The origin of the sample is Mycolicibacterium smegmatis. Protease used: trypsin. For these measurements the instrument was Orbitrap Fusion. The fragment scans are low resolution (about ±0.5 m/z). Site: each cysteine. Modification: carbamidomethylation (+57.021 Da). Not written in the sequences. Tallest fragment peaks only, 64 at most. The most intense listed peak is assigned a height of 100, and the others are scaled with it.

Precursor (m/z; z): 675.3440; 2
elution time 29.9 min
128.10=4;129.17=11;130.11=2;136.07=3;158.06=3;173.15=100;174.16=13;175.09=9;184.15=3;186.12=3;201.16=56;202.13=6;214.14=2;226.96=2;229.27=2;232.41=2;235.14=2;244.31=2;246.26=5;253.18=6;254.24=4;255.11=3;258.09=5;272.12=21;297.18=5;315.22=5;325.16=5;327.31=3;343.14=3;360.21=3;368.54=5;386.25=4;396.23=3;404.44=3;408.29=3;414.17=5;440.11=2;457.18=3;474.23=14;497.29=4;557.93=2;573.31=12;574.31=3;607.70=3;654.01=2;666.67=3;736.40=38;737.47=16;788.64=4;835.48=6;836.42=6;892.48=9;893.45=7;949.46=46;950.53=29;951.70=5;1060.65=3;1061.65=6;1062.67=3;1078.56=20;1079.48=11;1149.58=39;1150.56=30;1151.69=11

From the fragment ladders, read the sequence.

The 2+ precursor ion, m/z 675.3440, has neutral mass 1348.673 Da.

y ions: C-terminus first, starting mass water plus a proton (19.018):
y1 175.09: +156.07 = R
y2 246.26: +71.17 = A
y3 360.21: +113.95 = N
y4 474.23: +114.02 = N
y5 573.31: +99.08 = V
y6 736.40: +163.09 = Y
y7 835.48: +99.08 = V
y8 892.48: +57.00 = G
y9 949.46: +56.98 = G
y10 1078.56: +129.10 = E
y11 1149.58: +71.02 = A
Final y -> MH+: 200.10 = maybe A + E, or L/I + S, or T + V; order not shown

b ions: N-terminus first, starting mass one proton (1.007):
b2 201.16: +200.15 = maybe A + E, or L/I + S, or T + V; order not shown
b3 272.12: +70.96 = A

Together the steps give <gap 200.15>AEGGVYVNNAR, with each open stretch written as its mass.

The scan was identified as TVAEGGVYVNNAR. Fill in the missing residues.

200.15 Da is TV, whose residues add up to 200.116.
Whole peptide: calculated 1348.674 Da, measured 1348.673.

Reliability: near certain
Marked peaks:
m/z 136.07: Imm-Y
m/z 158.06: y1-NH3
m/z 173.15: a2
m/z 175.09: y1
m/z 201.16: b2
m/z 244.31: a3
m/z 246.26: y2
m/z 272.12: b3
m/z 343.14: y3-NH3
m/z 360.21: y3
m/z 457.18: y4-NH3
m/z 474.23: y4
m/z 497.29: b6-H2O
m/z 573.31: y5
m/z 574.31: y5 isotope
m/z 736.40: y6
m/z 737.47: y6 isotope
m/z 835.48: y7
m/z 892.48: y8
m/z 949.46: y9
m/z 950.53: y9 isotope
m/z 1078.56: y10
m/z 1079.48: y10 isotope
m/z 1149.58: y11
m/z 1150.56: y11 isotope